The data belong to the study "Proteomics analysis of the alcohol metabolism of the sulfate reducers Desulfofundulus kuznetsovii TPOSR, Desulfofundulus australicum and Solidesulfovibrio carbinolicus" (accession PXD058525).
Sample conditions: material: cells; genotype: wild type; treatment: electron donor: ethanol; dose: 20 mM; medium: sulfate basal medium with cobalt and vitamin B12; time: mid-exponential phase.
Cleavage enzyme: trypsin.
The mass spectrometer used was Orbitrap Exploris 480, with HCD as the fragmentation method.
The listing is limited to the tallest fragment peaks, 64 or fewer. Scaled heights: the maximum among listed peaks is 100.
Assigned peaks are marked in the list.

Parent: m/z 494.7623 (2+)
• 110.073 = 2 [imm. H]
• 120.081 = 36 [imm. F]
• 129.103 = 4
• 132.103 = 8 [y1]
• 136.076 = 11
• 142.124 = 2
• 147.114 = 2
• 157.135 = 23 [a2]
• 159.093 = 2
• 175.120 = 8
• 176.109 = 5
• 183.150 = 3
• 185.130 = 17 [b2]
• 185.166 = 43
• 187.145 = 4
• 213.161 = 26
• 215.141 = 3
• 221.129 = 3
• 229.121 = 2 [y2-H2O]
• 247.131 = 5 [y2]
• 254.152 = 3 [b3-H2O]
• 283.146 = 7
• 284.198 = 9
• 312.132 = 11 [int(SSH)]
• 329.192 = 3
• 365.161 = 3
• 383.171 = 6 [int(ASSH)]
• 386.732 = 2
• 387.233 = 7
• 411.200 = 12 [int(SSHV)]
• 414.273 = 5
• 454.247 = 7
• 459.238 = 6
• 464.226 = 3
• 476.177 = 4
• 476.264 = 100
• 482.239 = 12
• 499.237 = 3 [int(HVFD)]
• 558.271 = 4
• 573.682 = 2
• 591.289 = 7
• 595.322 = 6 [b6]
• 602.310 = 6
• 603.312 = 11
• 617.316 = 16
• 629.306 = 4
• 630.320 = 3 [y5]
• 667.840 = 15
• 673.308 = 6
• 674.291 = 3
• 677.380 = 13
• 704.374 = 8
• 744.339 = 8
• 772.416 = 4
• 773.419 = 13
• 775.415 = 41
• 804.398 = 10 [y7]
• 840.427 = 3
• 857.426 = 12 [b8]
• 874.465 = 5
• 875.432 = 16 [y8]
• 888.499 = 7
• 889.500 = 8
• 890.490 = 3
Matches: {"IASSHVFDL": "very high"}
Modified residues: none
Molecular formula: C45H69N11O14
Precursor mass error: +7.6 ppm
Intensity explained: 27%
Bonds covered: 6 of 8
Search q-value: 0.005
Measured neutral mass: 987.510 Da
Termini: one end was not made by the enzyme
Residues the ladder does not order: H5-V6